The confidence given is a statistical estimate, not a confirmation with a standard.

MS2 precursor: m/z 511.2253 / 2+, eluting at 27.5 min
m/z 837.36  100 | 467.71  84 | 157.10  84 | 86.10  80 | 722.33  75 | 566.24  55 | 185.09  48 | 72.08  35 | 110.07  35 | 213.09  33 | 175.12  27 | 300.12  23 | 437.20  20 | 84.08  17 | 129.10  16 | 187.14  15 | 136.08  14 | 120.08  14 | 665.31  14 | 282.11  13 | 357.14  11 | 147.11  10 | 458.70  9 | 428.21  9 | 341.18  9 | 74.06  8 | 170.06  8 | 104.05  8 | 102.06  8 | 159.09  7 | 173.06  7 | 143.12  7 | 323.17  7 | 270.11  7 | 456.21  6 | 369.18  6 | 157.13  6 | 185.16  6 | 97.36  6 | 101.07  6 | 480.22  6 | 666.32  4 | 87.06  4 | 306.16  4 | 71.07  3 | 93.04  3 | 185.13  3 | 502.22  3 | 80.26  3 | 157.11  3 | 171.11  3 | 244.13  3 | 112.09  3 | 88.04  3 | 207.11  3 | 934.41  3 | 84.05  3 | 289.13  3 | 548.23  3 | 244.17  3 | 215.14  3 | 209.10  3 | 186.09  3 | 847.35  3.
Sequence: SPDGVEMMR 99%
Elemental formula: C40H68N12O15S2; Calculated monoisotopic mass: 1020.4369 Da; Share of listed intensity explained: 69%; Cleavages seen: 8 of 8; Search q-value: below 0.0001; Source protein: Glutamine--fructose-6-phosphate transaminase (Pden_2476, A1B4W9); Residues: 101-109; Taxon: Paracoccus denitrificans; Measured neutral mass: 1020.436 Da; Stretches of unproven order: none
Marked peaks:
imm. V 72.08
imm. E-H2O 84.05
imm. D 88.04
imm. E 102.06
imm. M 104.05
imm. R-NH3 112.09
a2 157.10
y1-H2O 157.11
internal DG 173.06
y1 175.12
b2 185.09
internal PD 213.09
internal PDG 270.11
b3-H2O 282.11
y2-NH3 289.13
b3 300.12
y2 306.16
b4 357.14
internal PDGV 369.18
a5 428.21
y3 437.20
b5 456.21
y8-H2O++ 458.70
y8++ 467.71
precursor-H2O++ 502.22
y4-H2O 548.23
y4 566.24
y5 665.31
y6 722.33
y7 837.36
y8 934.41

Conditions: Sample species: Paracoccus denitrificans SD1. Experimental condition: material: cells. The enzyme used for digestion was trypsin. Peptides were fragmented with HCD and the spectra were recorded on Orbitrap Exploris 480.